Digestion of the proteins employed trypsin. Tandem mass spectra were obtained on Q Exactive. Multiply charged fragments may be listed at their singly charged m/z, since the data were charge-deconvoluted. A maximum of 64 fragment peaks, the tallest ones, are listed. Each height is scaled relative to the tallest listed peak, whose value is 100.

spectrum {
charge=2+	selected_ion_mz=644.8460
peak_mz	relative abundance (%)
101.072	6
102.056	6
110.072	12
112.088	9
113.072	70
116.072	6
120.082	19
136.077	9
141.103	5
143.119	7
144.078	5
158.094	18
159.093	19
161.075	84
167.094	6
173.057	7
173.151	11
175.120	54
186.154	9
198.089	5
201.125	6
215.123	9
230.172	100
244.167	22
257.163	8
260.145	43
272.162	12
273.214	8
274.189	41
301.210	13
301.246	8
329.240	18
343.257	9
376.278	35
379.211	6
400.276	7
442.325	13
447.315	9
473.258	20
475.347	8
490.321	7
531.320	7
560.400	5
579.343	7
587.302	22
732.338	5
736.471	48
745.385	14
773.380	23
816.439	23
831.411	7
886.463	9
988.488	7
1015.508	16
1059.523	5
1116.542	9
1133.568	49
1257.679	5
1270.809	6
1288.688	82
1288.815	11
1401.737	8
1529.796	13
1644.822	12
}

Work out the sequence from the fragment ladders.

The precursor ion (m/z 644.8460, charge 2+) has a neutral mass of 1287.677 Da.

Beginning at water plus a proton (19.018), read the y ions from the C-terminus:
y1 175.120: +156.102 = R
y2 274.189: +99.069 = V
y? 816.439: +542.250 = a gap, not read here
y? 988.488: +172.049 = maybe D + G; order not shown
From the final y ion to the full peptide (MH+): 300.20 = A with the terminal +229.16

b series, N-terminal end first, starting from the mass of a proton (1.007):
b1 301.210: +300.203 = A with the terminal +229.16
b3 473.258: +172.048 = maybe D + G; order not shown
b4 587.302: +114.044 = N
b5 773.380: +186.078 = W
b6 886.463: +113.083 = L/I
b7 1015.508: +129.045 = E
The gap from the last b ion to the whole peptide (MH+, less water) is 255.17, which corresponds to maybe R + V; order not shown

These steps get as far as [+229.1629]-A[172.048 Da]NWLEVR, leaving the gaps open. Leu and Ile weigh the same, so both are written L.

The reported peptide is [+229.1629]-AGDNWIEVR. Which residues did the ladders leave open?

- GD: calculated 172.048, observed 172.048
Total: 1287.677 Da calculated, 1287.677 Da from the precursor.

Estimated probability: 99%
Ion assignments: 175.120 y1; 274.189 y2; 816.439 y6; 988.488 y8; 301.210 b1; 473.258 b3; 587.302 b4; 773.380 b5; 886.463 b6; 1015.508 b7; 158.094 y1-NH3; 257.163 y2-NH3; 273.214 a1; 745.385 a5; 1288.688 p; 102.056 imm. E; 112.088 imm. R-NH3; 159.093 imm. W; 230.172 intact tag